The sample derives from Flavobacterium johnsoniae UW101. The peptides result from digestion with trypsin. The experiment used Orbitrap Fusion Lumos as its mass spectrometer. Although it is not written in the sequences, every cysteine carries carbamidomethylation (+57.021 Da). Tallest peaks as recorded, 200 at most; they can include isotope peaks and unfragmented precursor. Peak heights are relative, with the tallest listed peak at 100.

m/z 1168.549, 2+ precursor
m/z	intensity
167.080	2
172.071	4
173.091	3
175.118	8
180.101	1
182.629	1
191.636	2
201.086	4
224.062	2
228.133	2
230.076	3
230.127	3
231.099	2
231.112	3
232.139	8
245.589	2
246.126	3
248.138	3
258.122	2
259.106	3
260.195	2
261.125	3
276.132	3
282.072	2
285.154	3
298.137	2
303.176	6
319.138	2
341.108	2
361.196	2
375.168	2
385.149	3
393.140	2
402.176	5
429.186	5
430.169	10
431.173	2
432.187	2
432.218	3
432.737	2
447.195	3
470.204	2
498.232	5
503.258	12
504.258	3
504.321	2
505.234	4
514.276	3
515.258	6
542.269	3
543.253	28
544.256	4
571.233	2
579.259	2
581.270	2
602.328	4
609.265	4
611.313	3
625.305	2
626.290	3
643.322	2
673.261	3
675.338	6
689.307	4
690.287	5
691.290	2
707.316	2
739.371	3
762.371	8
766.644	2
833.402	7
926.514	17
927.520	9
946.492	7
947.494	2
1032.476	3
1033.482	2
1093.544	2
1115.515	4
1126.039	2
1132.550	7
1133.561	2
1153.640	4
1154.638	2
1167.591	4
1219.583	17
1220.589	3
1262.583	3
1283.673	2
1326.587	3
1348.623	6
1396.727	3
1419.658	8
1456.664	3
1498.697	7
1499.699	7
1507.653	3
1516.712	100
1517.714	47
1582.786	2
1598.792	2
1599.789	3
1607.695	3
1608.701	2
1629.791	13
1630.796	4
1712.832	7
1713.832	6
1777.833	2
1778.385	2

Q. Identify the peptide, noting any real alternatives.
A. QFGNIM(ox)IPAESGELASGLSGEGR
Est. probability: 90%

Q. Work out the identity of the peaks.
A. [(175.118, "y1 +R"), (232.139, "y2 +G"), (505.234, "y5 +SGE"), (675.338, "y7 +GL"), (762.371, "y8 +S"), (833.402, "y9 +A"), (946.492, "y10 +L"), (1132.550, "y12 +GE"), (1219.583, "y13 +S"), (1348.623, "y14 +E"), (1419.658, "y15 +A"), (1516.712, "y16 +P"), (1629.791, "y17 +I"), (276.132, "b2 +QF"), (447.195, "b4 +GN"), (707.316, "b6 +IM(ox)"), (1115.515, "y12-17"), (1498.697, "y16-18"), (1499.699, "y16-17"), (1712.832, "y18-64"), (258.122, "b2-18"), (259.106, "b2-17"), (429.186, "b4-18"), (430.169, "b4-17"), (542.269, "b5-18"), (543.253, "b5-17"), (689.307, "b6-18"), (690.287, "b6-17"), (248.138, "a2"), (172.071, "int. GN"), (173.091, "int. AE-28"), (201.086, "int. AE"), (228.133, "int. NI"), (261.125, "int. IM(ox)"), (285.154, "int. GNI"), (298.137, "int. PAE"), (319.138, "int. FGN"), (375.168, "int. NIM(ox)"), (432.187, "int. GNIM(ox)"), (432.218, "int. FGNI"), (571.233, "int. PAESGE"), (431.173, "b4-17 13C"), (544.256, "b5-17 13C"), (691.290, "b6-17 13C"), (947.494, "y10 13C"), (1133.561, "y12 13C"), (1220.589, "y13 13C"), (1517.714, "y16 13C"), (1630.796, "y17 13C"), (1713.832, "y18-64 13C")]